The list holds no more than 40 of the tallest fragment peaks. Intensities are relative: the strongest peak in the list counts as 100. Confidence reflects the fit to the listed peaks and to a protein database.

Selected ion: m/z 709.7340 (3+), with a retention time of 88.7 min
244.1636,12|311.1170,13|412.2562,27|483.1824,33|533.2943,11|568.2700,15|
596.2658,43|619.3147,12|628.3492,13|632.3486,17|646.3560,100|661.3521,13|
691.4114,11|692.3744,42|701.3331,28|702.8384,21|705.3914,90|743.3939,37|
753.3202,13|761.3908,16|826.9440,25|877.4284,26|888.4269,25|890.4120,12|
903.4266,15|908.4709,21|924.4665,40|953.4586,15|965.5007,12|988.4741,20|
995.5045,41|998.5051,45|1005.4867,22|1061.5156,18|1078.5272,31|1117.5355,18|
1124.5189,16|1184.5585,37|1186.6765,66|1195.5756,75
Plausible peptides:
  VVLYKDPENRVDGPITLAK - low
Interpreted peaks: y13++ = 705.3914, b13++ = 743.3939, y15++ = 826.9440, y16++ = 908.4709

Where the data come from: Species listed for the study: Homo sapiens and Toxoplasma gondii RH. The study tests whether the transcription factors AP2XII-1 and AP2XI-2 repress merozoite genes in Toxoplasma tachyzoites. Human fibroblasts were infected with an RH strain in which both factors carry auxin-inducible degrons. The cells were treated with indole-3-acetic acid for 24, 32 or 48 h or mock-treated, and whole-proteome changes were measured in three biological replicates per condition. Protease for the digest: trypsin. Instrument | Q Exactive HF.